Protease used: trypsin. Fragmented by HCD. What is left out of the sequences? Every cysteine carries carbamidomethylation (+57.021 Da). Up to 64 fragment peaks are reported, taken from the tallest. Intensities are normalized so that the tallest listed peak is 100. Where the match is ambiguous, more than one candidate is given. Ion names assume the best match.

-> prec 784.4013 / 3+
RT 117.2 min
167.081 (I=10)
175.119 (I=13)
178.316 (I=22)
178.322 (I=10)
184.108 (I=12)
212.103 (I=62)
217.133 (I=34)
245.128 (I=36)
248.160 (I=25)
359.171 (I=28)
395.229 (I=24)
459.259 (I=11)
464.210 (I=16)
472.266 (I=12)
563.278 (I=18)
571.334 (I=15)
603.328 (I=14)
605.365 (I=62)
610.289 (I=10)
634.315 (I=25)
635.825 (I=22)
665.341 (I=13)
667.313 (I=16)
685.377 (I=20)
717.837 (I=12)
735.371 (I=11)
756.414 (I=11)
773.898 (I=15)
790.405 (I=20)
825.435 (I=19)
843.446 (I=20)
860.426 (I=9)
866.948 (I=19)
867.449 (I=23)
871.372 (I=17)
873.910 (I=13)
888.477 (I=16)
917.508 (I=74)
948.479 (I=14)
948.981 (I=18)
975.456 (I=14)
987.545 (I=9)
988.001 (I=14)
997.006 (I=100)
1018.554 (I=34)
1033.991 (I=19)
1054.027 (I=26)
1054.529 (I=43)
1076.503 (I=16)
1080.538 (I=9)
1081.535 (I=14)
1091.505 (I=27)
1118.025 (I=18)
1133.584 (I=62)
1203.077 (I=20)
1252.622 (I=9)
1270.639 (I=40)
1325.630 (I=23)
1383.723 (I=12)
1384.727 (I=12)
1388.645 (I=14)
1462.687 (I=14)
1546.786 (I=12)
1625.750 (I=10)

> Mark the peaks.
184.11,internal PN-CO
212.10,internal PN
217.13,a2
245.13,b2
248.16,y2
359.17,b3
395.23,y3
459.26,y8 2+
605.37,y5
610.29,internal PYSVY
635.83,y11 2+
667.31,b11 2+
717.84,b12 2+
735.37,y19 3+
773.90,y13 2+
866.95,y15 2+
867.45,y15 2+ iso1
873.91,b15 2+
917.51,y8
948.48,y16 2+
948.98,y16 2+ iso1
988.00,y17-H2O 2+
997.01,y17 2+
1018.55,y9
1054.03,y18 2+
1054.53,y18 2+ iso1
1081.54,b9
1133.58,y10
1252.62,y11-H2O
1270.64,y11
1383.72,y12
1384.73,y12 iso1
1546.79,y13

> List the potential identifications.
FPNPYSVYLHDTPSQPLFTK
Posterior probability: 90%